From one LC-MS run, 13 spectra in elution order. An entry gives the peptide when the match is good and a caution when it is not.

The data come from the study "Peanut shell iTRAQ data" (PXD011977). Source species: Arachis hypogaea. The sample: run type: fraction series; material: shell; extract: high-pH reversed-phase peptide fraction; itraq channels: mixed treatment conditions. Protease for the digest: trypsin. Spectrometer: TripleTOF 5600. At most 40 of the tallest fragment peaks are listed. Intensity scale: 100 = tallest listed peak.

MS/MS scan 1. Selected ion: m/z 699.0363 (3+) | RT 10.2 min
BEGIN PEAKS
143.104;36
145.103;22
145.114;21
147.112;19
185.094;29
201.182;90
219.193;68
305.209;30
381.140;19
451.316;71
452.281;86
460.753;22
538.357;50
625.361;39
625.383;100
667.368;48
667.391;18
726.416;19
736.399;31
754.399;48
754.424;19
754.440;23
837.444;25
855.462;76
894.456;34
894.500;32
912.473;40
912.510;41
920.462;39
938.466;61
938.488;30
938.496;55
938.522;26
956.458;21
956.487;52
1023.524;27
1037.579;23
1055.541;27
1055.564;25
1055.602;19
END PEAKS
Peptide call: [iTRAQ8plex]-FGTGSTTVQGTESSK[iTRAQ8plex] (high, 99%)
Modifications: an iTRAQ 8-plex tag on the N-terminus and an iTRAQ 8-plex tag on K15
Calculated mass: 2094.1054 Da
Fragment ions:
451.316: y1
538.357: y2
625.383: y3
754.424: y4
912.510: y6
452.281: b1
667.368: b4
754.399: b5
855.462: b6
956.487: b7
1055.564: b8
894.500: y6-H2O
1023.524: y7-NH3
736.399: b5-H2O
837.444: b6-H2O
938.488: b7-H2O

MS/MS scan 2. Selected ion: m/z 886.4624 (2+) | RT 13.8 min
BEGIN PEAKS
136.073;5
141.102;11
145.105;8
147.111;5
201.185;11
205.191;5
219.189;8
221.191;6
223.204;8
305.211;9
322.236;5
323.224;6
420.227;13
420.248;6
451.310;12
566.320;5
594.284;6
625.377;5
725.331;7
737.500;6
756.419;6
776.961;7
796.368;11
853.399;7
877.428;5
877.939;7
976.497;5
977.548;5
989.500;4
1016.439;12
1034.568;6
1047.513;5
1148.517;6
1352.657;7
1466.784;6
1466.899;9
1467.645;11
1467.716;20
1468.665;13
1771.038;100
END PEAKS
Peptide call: [iTRAQ8plex]-DSSMAGYMSSK[iTRAQ8plex] (high, 99%)
Modifications: an iTRAQ 8-plex tag on the N-terminus and an iTRAQ 8-plex tag on K11
Calculated mass: 1770.8742 Da
Fragment ions:
451.310: y1
625.377: y3
756.419: y4
976.497: y6
1352.657: y10
725.331: b4
796.368: b5
853.399: b6
1016.439: b7
877.428: precursor-H2O^2
877.939: precursor-NH3^2
136.073: imm(Y)
305.211: tag ion

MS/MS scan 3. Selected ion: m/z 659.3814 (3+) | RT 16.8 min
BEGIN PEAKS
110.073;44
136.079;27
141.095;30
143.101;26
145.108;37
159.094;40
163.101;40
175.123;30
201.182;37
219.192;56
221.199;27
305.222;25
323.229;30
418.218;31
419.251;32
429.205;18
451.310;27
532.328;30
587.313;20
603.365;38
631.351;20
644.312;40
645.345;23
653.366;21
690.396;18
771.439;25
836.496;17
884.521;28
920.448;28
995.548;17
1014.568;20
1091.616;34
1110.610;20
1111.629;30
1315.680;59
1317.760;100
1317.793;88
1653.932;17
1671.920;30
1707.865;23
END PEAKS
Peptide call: [iTRAQ8plex]-EK[iTRAQ8plex]PELLAESPVR (fairly high, 90%)
Modifications: an iTRAQ 8-plex tag on the N-terminus and an iTRAQ 8-plex tag on K2
Calculated mass: 1975.1563 Da
Fragment ions:
587.313: y5
771.439: y7
884.521: y8
1110.610: y10
603.365: b5^2
995.548: y9-H2O

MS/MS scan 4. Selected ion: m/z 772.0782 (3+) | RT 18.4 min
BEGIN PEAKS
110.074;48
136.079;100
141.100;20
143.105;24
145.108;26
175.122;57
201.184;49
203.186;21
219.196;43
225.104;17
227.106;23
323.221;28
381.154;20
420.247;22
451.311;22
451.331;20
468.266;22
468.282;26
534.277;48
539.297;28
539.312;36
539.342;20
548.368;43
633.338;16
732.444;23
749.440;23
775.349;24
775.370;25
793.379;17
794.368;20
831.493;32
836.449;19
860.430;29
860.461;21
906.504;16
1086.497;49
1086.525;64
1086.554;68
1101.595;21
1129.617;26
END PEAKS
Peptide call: [iTRAQ8plex]-NDVVVAGGMESMSNAPK[iTRAQ8plex] (fairly high, 90%)
Modifications: an iTRAQ 8-plex tag on the N-terminus and an iTRAQ 8-plex tag on K17
Calculated mass: 2313.1918 Da
Fragment ions:
451.311: y1
548.368: y2
534.277: b2
831.493: b5
1129.617: b9-H2O

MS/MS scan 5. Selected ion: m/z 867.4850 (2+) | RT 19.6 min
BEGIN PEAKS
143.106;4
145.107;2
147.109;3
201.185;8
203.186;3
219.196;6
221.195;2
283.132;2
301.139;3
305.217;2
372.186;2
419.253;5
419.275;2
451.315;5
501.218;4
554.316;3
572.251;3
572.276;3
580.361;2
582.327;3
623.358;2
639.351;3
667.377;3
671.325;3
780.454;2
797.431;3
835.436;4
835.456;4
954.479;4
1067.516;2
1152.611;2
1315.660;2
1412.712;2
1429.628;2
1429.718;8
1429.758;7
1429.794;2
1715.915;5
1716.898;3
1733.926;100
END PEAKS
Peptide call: [iTRAQ8plex]-NYGWELSEK[iTRAQ8plex] (fairly high, 90%)
Modifications: an iTRAQ 8-plex tag on the N-terminus and an iTRAQ 8-plex tag on K9
Calculated mass: 1732.9246 Da
Fragment ions:
451.315: y1
580.361: y2
1152.611: y7
1315.660: y8
419.253: b1
582.327: b2
639.351: b3
954.479: b5
554.316: a2
1733.926: precursor

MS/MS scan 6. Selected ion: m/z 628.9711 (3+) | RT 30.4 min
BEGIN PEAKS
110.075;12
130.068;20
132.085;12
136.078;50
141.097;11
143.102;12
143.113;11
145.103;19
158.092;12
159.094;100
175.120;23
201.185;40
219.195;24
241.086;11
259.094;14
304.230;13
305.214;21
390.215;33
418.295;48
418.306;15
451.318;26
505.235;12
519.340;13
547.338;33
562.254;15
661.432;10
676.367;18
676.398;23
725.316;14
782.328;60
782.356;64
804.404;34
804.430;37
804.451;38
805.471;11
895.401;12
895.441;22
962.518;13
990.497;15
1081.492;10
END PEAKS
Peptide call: [iTRAQ8plex]-LEEQWLGYGDSQR (high, 99%)
Modifications: an iTRAQ 8-plex tag on the N-terminus
Calculated mass: 1883.9320 Da
Fragment ions:
175.120: y1
390.215: y3
505.235: y4
562.254: y5
725.316: y6
782.356: y7
895.441: y8
1081.492: y9
418.295: b1
547.338: b2
804.430: b4
158.092: y1-NH3
519.340: a2
136.078: imm(Y)
159.094: imm(W)
305.214: tag ion

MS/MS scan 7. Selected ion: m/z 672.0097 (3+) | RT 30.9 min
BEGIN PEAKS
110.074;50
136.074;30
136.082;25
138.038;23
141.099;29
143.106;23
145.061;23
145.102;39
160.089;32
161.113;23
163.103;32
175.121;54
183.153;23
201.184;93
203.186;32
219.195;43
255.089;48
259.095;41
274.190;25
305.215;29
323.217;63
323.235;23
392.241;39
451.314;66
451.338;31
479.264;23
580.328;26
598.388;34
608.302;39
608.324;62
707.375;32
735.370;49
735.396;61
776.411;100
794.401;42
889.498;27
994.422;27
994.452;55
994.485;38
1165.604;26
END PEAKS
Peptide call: [iTRAQ8plex]-SSEVSLISGDFEGQVR (fairly high, 90%)
Modifications: an iTRAQ 8-plex tag on the N-terminus
Calculated mass: 2013.0322 Da
Organism: Arachis hypogaea
Fragment ions:
175.121: y1
274.190: y2
735.370: y6
994.452: y9
392.241: b1
608.324: b3
707.375: b4
794.401: b5
776.411: b5-H2O
889.498: b6-H2O
580.328: a3

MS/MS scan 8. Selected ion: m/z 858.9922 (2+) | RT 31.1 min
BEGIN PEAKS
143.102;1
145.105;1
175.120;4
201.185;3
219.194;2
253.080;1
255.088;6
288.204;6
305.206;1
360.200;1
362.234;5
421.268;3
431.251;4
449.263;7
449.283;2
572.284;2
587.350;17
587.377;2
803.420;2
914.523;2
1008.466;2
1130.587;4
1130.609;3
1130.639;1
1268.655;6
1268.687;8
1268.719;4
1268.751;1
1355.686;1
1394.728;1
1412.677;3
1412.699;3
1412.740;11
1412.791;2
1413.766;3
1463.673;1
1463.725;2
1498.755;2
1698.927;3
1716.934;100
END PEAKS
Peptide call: [iTRAQ8plex]-GSPGAELVDGLEIR (fairly high, 90%)
Modifications: an iTRAQ 8-plex tag on the N-terminus
Calculated mass: 1715.9361 Da
Fragment ions:
175.120: y1
288.204: y2
587.350: y5
914.523: y8
1268.687: y12
362.234: b1
449.263: b2
803.420: b6
1130.609: b9
431.251: b2-H2O
421.268: a2
1716.934: precursor

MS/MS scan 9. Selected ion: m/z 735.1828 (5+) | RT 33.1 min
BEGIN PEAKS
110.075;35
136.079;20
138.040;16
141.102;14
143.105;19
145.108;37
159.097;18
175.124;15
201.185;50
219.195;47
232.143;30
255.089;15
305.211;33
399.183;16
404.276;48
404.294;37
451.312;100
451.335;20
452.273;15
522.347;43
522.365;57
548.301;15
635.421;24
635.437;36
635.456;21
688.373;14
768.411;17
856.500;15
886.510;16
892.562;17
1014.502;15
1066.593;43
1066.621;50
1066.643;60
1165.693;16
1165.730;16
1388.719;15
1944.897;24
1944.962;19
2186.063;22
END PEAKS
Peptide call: [iTRAQ8plex]-NFHGSVDAFHVNTVDTTGAGDSFVGSLLAK[iTRAQ8plex] (low, 60%) / anything else (low, 40%)
Fragment ions:
451.312: y1
522.347: y2
635.437: y3
892.562: y6
1944.897: b15
548.301: b2-H2O
305.211: tag ion

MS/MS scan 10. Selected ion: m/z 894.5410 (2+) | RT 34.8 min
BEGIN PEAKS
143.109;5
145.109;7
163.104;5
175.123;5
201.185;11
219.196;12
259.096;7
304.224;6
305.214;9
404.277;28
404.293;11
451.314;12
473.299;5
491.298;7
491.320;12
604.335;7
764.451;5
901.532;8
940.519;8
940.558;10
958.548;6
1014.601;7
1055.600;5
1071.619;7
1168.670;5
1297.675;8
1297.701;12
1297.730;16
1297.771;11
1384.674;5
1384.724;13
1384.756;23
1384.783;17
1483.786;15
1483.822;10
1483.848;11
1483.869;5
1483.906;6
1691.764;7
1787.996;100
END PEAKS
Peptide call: [iTRAQ8plex]-VSPGEIAILPQGFR (fairly high, 90%)
Modifications: an iTRAQ 8-plex tag on the N-terminus
Calculated mass: 1787.0248 Da
Fragment ions:
901.532: y8
1014.601: y9
1297.730: y12
1384.756: y13
404.277: b1
491.320: b2
958.548: b7
1071.619: b8
473.299: b2-H2O
940.558: b7-H2O
305.214: tag ion

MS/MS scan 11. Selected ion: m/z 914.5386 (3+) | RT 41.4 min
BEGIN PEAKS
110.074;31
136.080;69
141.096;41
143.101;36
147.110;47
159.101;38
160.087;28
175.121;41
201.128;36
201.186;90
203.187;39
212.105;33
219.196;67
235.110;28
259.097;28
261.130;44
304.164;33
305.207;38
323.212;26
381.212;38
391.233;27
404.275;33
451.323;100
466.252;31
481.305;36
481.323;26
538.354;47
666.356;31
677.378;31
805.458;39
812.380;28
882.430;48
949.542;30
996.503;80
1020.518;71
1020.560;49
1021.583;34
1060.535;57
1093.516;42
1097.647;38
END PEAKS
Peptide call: [iTRAQ8plex]-TYENLAPTVTLHFTGLDLK[iTRAQ8plex] (low, 60%) / anything else (low, 40%)
Fragment ions:
451.323: y1
1097.647: y7
110.074: imm(H)

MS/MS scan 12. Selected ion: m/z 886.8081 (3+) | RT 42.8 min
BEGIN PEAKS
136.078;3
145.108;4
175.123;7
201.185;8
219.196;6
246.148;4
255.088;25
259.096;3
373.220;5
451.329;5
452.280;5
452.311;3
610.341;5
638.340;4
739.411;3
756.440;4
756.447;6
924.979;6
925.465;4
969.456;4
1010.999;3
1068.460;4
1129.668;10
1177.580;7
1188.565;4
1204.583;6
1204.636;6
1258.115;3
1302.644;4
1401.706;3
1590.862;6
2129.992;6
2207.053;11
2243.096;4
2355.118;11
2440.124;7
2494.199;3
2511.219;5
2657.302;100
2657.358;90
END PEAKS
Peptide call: [iTRAQ8plex]-FGEGDEESMSRPFGVSLLIAGR (fairly high, 90%)
Modifications: an iTRAQ 8-plex tag on the N-terminus
Calculated mass: 2657.3426 Da
Organism: Arachis hypogaea
Fragment ions:
1129.668: y11
1590.862: y15
924.979: y17^2
1010.999: y19^2
2207.053: y21
452.280: b1
638.340: b3
1068.460: b7
2129.992: b17
2243.096: b18
610.341: a3

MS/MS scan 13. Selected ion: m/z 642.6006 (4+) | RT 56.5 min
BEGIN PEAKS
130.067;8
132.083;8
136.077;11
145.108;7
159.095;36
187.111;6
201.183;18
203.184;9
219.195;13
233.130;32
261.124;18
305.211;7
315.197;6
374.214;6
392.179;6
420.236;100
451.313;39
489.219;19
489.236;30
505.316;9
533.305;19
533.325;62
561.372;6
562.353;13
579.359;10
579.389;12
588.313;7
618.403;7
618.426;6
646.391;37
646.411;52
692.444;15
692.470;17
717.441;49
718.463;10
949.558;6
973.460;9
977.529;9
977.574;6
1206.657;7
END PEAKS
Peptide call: [iTRAQ8plex]-DILAPYLDVAENAWLQK[iTRAQ8plex] (fairly high, 90%)
Modifications: an iTRAQ 8-plex tag on the N-terminus and an iTRAQ 8-plex tag on K17
Calculated mass: 2566.4256 Da
Organism: Arachis hypogaea
Fragment ions:
451.313: y1
692.470: y3
420.236: b1
533.325: b2
646.411: b3
717.441: b4
977.574: b6
562.353: y2-NH3
588.313: y7-NH3^2
618.403: a3
233.130: int. PY-CO
261.124: int. PY
392.179: int. YLD
489.236: int. PYLD
136.077: imm(Y)
159.095: imm(W)
305.211: tag ion